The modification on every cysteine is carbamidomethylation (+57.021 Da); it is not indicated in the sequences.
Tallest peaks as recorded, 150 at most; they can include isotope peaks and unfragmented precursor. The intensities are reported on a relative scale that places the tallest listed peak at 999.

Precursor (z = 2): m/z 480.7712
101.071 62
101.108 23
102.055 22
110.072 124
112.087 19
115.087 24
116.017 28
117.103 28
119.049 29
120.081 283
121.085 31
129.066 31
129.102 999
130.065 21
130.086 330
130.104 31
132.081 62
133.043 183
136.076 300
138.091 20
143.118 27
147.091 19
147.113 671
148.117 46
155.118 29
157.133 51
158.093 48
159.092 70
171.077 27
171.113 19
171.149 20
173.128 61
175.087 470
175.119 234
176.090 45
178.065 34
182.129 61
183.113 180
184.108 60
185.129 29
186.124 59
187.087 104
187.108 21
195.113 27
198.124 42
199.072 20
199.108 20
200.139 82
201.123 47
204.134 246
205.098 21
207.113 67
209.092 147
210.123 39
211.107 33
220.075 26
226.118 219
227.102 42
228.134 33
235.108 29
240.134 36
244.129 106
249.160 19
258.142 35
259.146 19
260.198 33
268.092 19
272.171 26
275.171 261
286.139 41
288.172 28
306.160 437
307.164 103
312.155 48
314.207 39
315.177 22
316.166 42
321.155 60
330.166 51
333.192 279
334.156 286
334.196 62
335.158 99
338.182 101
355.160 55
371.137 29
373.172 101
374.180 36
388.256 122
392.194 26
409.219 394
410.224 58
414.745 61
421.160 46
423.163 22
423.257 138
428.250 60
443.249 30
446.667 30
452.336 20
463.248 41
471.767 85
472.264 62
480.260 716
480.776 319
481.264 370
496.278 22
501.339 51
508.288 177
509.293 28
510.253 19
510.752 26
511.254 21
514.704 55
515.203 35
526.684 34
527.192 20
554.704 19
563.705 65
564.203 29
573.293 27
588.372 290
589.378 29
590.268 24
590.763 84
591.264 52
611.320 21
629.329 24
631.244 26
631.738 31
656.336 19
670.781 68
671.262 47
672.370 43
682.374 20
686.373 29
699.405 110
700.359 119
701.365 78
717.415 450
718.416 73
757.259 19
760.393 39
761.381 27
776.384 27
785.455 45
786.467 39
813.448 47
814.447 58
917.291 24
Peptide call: DKESLLAGK [99%]
Modifications: none | Calculated mass: 959.5288 Da | Share of listed intensity explained: 35% | Cleavages seen: 8 of 8 | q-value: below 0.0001 | Protein: Plasmalemma vesicle-associated protein (Plvap, Q91VC4) | Location: 181-189 | Protein's organism: Mus musculus | Neutral mass: 959.528 Da | Order not fixed by the main ion series: none
Identified fragments: 101.108 imm K | 102.055 imm E | 129.102 y_1-H2O | 130.086 y_1-NH3 | 130.104 y_1-H2O isotope | 147.113 y_1 | 148.117 y_1 isotope | 186.124 y_2-H2O | 187.108 y_2-NH3 | 204.134 y_2 | 226.118 b_2-H2O | 227.102 b_2-NH3 | 244.129 b_2 | 258.142 y_3-NH3 | 275.171 y_3 | 312.155 internal-ESL-H2O | 314.207 internal-SLL | 330.166 internal-ESL | 355.160 b_3-H2O | 373.172 b_3 | 388.256 y_4 | 414.745 y_8-NH3 2+ | 423.257 y_8 2+ | 443.249 internal-ESLL | 471.767 p-H2O 2+ | 501.339 y_5 | 573.293 b_5 | 588.372 y_6 | 589.378 y_6 isotope | 686.373 b_6 | 699.405 y_7-H2O | 717.415 y_7 | 718.416 y_7 isotope

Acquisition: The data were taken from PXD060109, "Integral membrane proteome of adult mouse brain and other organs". Taxon: Mus musculus. Conditions of this sample: genotype: wild type; material: kidney; extract: integral membrane fraction (carbonate-extracted); time: adult. Proteolysis was carried out with trypsin.